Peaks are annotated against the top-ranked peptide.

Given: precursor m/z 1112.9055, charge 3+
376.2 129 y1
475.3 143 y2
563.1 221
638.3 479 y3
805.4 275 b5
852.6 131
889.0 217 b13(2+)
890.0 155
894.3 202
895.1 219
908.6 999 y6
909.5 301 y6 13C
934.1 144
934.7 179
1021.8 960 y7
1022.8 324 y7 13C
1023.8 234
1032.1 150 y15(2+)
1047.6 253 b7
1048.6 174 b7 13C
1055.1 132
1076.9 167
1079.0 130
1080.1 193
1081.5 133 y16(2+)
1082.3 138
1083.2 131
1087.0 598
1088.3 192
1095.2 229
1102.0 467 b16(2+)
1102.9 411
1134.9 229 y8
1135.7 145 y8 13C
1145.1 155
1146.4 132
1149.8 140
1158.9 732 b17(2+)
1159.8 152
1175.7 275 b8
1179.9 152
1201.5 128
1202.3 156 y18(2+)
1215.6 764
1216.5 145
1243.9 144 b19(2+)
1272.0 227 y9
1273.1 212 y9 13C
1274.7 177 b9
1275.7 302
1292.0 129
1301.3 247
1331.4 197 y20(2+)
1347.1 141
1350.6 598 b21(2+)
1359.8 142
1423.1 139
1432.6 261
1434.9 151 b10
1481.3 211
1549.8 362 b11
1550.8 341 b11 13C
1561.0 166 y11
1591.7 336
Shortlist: {"[+229.1629]-FGEIEELQVC[+57.0215]DNLC[+57.0215]EHLLGNVYVK[+229.1629]": "99%"}
Modifications: a TMT 6/10/11-plex tag on the N-terminus, carbamidomethylation on C10, carbamidomethylation on C14 and a TMT 6/10/11-plex tag on K24
Formula: C142[13C]8H236N34[15N]2O45S2
Calculated monoisotopic mass: 3335.6936 Da
Precursor error: +0.3 ppm
Backbone bonds with an ion: 17 of 23
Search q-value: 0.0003
Species: Paratrimastix pyriformis
Order taken from the database: F1-I4, N12-L13, C14-E15, N20-V21

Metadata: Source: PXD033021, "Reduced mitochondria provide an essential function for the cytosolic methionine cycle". organism=Paratrimastix pyriformis. Conditions of this sample: material: cells; tmt channels: differential centrifugation subcellular fractions (LOPIT). Proteolysis: trypsin. The fragmentation method was CID, and the measurements were made on Orbitrap Fusion. Fragment tolerance: 0.5 m/z.